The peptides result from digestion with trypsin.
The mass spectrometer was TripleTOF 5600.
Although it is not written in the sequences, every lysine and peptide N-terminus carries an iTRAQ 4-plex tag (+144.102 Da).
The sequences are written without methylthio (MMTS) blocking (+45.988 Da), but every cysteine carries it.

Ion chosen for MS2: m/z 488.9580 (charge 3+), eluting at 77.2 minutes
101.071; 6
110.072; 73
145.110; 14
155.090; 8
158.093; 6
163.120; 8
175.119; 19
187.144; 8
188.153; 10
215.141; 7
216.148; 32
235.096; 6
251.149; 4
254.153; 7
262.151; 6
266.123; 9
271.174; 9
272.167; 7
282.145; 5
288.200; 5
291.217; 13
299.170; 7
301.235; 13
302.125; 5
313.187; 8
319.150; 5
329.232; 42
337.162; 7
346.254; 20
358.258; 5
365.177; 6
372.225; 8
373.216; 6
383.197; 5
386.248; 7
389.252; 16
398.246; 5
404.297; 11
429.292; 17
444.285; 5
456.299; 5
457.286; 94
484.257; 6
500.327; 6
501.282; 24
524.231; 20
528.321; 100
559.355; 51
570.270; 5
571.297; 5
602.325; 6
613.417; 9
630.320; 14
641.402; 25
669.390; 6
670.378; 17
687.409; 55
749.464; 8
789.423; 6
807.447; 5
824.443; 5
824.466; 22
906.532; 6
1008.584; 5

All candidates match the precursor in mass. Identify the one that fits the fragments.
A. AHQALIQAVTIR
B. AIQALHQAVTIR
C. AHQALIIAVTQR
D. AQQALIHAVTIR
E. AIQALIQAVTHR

Option B. Matched b and y ion counts: 8 for A, 13 for B, 4 for C, 6 for D and 8 for E.

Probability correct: 0.99
Fragment assignments: imm. Q at 101.07, imm. H at 110.07, intact tag at 145.11, y1-NH3 at 158.09, y1 at 175.12, a1 at 188.15, b1 at 216.15, int LH at 251.15, int HQ at 266.12, y2-NH3 at 271.17, y2 at 288.20, int QAV at 299.17, a2 at 301.24, int IQA at 313.19, b2 at 329.23, int HQA at 337.16, y3-NH3 at 372.23, y3 at 389.25, a3 at 429.29, b3 at 457.29, a4 at 500.33, b4 at 528.32, y5 at 559.36, b5 at 641.40, y6-H2O at 669.39, y6-NH3 at 670.38, y6 at 687.41, y7-NH3 at 807.45, y7 at 824.47, b7 at 906.53, y9 at 1008.58